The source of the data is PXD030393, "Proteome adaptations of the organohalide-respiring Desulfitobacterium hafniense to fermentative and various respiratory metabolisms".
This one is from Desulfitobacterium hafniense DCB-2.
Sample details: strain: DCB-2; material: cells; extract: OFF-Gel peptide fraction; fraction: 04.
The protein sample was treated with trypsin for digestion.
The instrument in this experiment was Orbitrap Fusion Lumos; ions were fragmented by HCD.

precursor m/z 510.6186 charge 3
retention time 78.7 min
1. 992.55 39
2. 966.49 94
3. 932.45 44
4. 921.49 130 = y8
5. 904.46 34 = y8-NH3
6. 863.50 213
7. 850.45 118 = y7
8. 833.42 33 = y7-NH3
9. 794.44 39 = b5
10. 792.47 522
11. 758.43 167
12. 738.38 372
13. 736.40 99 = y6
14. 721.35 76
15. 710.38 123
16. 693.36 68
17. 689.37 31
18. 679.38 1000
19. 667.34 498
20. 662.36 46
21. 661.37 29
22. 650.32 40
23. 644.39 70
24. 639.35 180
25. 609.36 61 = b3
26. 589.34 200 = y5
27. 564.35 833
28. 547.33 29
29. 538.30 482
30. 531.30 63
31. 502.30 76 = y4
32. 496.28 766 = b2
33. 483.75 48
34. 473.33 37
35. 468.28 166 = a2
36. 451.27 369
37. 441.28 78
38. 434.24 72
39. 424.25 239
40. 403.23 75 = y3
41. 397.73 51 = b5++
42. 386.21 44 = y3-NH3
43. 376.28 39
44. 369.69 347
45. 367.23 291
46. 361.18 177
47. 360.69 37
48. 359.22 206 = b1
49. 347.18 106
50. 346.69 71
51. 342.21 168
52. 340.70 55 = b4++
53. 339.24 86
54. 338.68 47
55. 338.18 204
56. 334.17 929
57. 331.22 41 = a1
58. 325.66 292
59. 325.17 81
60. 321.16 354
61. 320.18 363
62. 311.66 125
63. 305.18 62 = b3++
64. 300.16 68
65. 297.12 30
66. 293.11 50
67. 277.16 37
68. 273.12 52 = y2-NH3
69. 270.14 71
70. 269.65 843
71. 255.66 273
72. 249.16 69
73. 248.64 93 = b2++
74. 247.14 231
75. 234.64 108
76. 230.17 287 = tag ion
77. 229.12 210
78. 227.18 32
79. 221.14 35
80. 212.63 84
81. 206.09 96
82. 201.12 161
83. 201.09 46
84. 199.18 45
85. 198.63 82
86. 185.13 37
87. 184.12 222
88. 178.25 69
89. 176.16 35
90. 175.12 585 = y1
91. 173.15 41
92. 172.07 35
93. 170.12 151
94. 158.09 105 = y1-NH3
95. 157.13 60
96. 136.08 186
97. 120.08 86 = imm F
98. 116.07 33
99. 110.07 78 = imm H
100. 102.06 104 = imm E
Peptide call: [+229.1629]-EHIANFSVLDR 99%
Modified residues: a TMT 6/10/11-plex tag on the N-terminus
Formula: C65[13C]4H109N18[15N]O20
Mass error: +9.1 ppm
Intensity explained: 22%
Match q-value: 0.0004
Source protein: Putative GTP-binding protein (Dhaf_0124, B8FZB0)
Protein's organism: Desulfitobacterium hafniense
Order not shown by the fragments: L9-D10